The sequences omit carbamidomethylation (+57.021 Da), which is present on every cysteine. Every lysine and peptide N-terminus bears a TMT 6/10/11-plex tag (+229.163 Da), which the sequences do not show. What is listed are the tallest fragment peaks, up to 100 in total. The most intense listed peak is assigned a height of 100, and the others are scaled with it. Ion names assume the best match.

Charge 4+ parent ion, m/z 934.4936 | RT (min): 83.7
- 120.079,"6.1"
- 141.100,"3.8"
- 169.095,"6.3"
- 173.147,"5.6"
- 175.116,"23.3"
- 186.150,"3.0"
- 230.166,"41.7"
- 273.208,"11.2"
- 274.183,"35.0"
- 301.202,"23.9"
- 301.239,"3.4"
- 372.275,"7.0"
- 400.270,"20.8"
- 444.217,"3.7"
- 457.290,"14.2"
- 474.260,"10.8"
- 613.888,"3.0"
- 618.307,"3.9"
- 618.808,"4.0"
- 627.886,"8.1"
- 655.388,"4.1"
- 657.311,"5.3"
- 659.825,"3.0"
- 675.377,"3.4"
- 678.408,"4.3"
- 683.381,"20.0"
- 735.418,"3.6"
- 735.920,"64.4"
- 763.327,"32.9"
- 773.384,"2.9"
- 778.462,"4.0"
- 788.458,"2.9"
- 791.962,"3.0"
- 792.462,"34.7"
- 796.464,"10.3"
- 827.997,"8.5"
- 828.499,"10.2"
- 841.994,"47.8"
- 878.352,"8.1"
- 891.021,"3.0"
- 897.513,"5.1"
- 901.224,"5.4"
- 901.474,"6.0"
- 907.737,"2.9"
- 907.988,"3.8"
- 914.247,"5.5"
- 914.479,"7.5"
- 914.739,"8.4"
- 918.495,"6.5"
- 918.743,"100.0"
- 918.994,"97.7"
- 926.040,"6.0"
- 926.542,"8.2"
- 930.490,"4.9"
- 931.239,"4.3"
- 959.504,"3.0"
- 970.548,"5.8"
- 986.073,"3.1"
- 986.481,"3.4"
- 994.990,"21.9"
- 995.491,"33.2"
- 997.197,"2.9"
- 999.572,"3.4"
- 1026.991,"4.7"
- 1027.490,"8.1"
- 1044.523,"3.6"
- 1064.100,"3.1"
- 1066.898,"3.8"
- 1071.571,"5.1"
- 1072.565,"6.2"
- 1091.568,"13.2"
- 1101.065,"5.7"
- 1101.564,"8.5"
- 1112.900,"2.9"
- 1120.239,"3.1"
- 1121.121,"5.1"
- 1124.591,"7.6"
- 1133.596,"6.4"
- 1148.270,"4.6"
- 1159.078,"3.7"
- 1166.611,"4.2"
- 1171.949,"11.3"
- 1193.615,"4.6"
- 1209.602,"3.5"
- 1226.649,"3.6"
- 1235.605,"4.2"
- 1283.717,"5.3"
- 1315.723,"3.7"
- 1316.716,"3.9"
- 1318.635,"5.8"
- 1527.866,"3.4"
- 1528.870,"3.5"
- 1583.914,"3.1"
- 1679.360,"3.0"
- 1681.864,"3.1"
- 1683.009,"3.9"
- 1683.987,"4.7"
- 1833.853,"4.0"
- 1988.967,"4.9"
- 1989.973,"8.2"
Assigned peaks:
mz,ion
175.12,y1
274.18,y2
474.26,y4
763.33,y6
878.35,y7
1235.61,y8
618.31,y8++
1026.99,y15++
301.20,b1
400.27,b2
457.29,b3
683.38,b5
796.46,b6
897.51,b7
627.89,b8++
678.41,b9++
735.92,b10++
1583.91,b11
792.46,b11++
841.99,b12++
926.04,b14++
999.57,b15++
1318.64,y9-CH4SO
1988.97,y15-CH4SO
994.99,y15-CH4SO++
273.21,a1
372.28,a2
655.39,a5
918.50,prec-CH4SO++++
141.10,int(PA-CO)
169.10,int(PA)
444.22,int(PAFQ)
675.38,int(TKTD)
120.08,immonium F
230.17,intact tag
618.81,y8++ 13C
926.54,b14++ 13C
995.49,y15-CH4SO++ 13C
1027.49,y15++ 13C
1989.97,y15-CH4SO 13C
Proposed sequence: AVGPEITKTDLVPAFQNLM(ox)KDCEAEVR (99%)
Modifications: oxidation on M19 | Chemical formula: C155[13C]12H275N38[15N]3O50S2 | Precursor error: -14.4 ppm | Explained intensity: 55% | Bond coverage: 19 of 26 | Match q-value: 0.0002 | Taxon: Mus musculus | Neutral mass: 3733.945 Da | Order taken from the database: P4-E5, P13-A14, Q16-M19, C22-E23, A24-E25

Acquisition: The sample was sourced from Mus musculus. The digest was prepared with trypsin. Note that the data were acquired on Orbitrap Exploris 240 with HCD fragmentation.